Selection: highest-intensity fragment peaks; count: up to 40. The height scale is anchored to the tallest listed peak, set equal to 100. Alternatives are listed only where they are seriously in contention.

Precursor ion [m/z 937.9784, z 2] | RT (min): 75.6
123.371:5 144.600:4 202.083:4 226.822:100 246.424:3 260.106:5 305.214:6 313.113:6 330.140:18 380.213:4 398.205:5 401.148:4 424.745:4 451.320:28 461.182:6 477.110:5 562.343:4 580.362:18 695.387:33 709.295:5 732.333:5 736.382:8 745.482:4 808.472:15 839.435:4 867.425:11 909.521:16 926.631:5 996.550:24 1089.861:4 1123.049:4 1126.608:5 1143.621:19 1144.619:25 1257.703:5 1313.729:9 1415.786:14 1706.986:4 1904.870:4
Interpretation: SNQMTGLFSTIDEK(tmtpro)
Assignment confidence: 0.99
Chemical formula: C74[13C]7H132N18[15N]2O28S | Precursor error: +0.3 ppm | Stretches of unproven order: S1-N2, G6-L7
Peak assignments:
b2: 202.083
int QM: 260.106
tag ion: 305.214
b3-NH3: 313.113
b3: 330.140
y1: 451.320
b4: 461.182
y2: 580.362
y3: 695.387
b7: 732.333
y4: 808.472
y5: 909.521
y6: 996.550
y7: 1143.621
y7 iso1: 1144.619
y9: 1313.729

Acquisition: The enzyme used for digestion was trypsin. The instrument in this experiment was Orbitrap Fusion Lumos.